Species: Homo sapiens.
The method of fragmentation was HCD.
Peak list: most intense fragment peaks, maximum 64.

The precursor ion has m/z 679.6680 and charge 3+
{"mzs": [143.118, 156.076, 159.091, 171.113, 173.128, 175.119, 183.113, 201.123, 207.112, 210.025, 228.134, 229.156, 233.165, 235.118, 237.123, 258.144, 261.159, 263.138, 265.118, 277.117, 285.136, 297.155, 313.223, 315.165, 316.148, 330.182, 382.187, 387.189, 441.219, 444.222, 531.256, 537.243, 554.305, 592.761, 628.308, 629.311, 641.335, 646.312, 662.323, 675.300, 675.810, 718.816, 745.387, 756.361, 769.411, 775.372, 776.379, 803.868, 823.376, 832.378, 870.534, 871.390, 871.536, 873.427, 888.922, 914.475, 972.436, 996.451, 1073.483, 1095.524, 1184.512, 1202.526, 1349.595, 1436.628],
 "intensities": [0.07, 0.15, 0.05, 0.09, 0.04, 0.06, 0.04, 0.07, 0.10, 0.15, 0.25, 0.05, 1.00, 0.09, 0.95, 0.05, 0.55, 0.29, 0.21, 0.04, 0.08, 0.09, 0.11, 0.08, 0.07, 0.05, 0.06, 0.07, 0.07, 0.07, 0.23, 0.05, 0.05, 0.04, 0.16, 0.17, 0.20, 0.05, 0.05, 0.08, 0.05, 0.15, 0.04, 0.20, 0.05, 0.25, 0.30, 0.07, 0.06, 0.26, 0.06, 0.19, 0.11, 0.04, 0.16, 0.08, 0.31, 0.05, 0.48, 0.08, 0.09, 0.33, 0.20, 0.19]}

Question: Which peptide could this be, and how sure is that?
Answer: {"LFIGGLSFETTDDSLREH": "99%"}

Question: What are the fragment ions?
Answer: 143.118: internal IG-CO | 156.076: y1 | 171.113: internal IG | 173.128: internal LS-CO | 183.113: internal LS-H2O | 201.123: internal LS | 228.134: internal IGG | 233.165: a2 | 258.144: internal GLS | 261.159: b2 | 277.117: internal FE | 315.165: internal GGLS | 316.148: internal DSL | 441.219: y3 | 537.243: y9^2+ | 554.305: y4 | 592.761: y10-H2O^2+ | 641.335: y5 | 675.300: y11^2+ | 718.816: y12^2+ | 756.361: y6 | 803.868: y14^2+ | 823.376: y15-H2O^2+ | 832.378: y15^2+ | 871.390: y7 | 888.922: y16^2+ | 972.436: y8 | 1073.483: y9 | 1184.512: y10-H2O | 1202.526: y10 | 1349.595: y11 | 1436.628: y12

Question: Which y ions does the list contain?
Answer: y1, y3, y4, y5, y6, y7, y8, y9, y10, y11, y12, y14, y15 and y16.

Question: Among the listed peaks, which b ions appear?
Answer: b2.